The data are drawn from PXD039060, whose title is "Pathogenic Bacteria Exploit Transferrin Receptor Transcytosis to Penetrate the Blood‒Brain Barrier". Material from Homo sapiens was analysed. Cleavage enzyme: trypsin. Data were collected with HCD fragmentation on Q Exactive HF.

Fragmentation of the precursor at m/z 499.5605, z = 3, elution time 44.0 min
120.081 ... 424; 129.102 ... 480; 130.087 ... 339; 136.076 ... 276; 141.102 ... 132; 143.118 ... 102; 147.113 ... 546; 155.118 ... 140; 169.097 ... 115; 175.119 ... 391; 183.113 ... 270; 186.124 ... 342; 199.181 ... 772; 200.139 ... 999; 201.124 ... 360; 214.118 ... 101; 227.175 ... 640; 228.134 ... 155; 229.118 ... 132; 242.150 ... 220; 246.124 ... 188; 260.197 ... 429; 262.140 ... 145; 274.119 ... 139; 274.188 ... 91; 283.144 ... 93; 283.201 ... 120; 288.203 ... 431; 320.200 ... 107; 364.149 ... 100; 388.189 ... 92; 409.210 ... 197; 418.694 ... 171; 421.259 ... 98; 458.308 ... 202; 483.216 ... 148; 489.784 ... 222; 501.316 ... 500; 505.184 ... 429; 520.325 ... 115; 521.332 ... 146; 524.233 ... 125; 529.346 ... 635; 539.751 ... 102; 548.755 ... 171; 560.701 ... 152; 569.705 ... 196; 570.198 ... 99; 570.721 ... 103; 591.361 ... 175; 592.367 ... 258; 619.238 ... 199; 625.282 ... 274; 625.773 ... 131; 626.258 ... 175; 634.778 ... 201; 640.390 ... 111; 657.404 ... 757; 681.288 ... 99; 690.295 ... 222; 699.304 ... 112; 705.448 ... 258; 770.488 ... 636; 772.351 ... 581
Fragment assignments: 147.113 (y(1)); 129.102 (y(1)-18); 260.197 (y(2)); 201.124 (a(2)); 130.087 (y(1)-17); 690.295 (y(12)-18^2+); 634.778 (y(11)^2+); 548.755 (y(9)^2+); 229.118 (b(2)); 625.773 (y(11)-18^2+); 699.304 (y(12)^2+); 539.751 (y(9)-18^2+)
Proposed peptide: VEGDMQVPDLDIK with a calcium ion in place of two protons (+37.947 Da) (unlocalised)
ID confidence: 40%
Other contenders: nothing close
Measured neutral mass: 1495.660 Da